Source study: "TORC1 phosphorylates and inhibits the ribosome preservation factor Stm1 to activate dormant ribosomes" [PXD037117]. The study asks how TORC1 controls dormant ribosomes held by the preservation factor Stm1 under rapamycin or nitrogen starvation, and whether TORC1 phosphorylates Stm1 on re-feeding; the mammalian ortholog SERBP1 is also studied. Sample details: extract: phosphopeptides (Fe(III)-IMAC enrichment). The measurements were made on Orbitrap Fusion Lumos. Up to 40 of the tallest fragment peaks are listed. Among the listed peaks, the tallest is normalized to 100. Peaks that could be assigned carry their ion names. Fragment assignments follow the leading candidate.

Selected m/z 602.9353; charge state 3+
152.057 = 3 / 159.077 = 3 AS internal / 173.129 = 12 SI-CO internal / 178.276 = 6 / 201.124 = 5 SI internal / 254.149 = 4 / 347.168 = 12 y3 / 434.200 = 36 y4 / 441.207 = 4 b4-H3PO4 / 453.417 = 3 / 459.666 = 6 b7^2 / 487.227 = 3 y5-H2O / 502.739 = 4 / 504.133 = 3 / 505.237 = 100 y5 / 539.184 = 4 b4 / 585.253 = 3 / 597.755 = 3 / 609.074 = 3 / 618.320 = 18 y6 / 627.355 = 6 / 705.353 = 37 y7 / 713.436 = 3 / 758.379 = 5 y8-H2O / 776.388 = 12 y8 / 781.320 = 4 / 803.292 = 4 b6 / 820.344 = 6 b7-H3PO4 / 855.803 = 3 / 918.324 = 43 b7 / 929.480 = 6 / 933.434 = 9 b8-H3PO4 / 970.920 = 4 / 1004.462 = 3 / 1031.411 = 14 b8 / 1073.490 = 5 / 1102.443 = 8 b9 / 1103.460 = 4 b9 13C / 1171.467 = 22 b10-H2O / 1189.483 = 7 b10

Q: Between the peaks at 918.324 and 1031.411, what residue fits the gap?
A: A difference of 113.087 is observed; it matches leucine or isoleucine (L/I), residue mass 113.084.

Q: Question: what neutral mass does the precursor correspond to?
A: 1805.784 Da; that is (m/z − 1.00728) times 3.

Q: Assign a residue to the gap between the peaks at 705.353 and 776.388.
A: The gap amounts to 71.035; the matching residue is alanine (A) at residue mass 71.037.

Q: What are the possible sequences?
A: KNDT(+79.97)YTDLASIASGRD - strong

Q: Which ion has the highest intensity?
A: The ion at m/z 505.237 is y5, corresponding to the last 5 residues (ASGRD), charge 1+.

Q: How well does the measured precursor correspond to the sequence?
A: Theoretical m/z 602.9350; mass error +0.4 ppm.

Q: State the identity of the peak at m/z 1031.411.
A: The peak at m/z 1031.411 is the ion b8, which here means the first 8 residues (KNDTYTDL), charge 1+.

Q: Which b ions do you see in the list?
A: b4, b6, b7, b8, b9 and b10.